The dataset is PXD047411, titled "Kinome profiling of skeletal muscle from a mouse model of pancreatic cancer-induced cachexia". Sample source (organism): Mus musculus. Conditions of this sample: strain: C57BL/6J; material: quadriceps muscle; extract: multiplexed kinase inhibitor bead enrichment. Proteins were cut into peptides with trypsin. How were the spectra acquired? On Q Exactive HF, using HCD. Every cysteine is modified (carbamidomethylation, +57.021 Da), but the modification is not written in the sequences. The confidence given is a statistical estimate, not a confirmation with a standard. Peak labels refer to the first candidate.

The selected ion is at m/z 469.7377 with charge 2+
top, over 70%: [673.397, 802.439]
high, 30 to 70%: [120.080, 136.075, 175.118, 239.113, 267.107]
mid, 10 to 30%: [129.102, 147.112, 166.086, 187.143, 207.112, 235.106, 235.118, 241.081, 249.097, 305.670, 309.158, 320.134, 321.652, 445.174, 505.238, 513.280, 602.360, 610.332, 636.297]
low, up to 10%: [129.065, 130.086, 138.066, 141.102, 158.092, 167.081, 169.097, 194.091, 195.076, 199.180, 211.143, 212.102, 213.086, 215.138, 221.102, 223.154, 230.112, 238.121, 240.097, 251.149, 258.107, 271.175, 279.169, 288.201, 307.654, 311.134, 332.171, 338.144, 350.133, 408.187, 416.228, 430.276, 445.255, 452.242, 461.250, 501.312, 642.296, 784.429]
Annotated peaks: 120.080 [imm F] | 166.086 [y1] | 230.112 [a2] | 240.097 [b2-H2O] | 241.081 [b2-NH3] | 258.107 [b2] | 279.169 [y2] | 305.670 [y5(2+)] | 311.134 [b3-H2O] | 321.652 [b6-H2O(2+)] | 332.171 [internal-PPH] | 408.187 [b4-H2O] | 416.228 [y3] | 445.255 [internal-PPHI] | 505.238 [b5-H2O] | 513.280 [y4] | 610.332 [y5] | 642.296 [b6-H2O]
Interpretation: QEAPPHIF (high)
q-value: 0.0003
Precursor neutral mass: 937.461 Da
Residues the ladder does not order: Q1-E2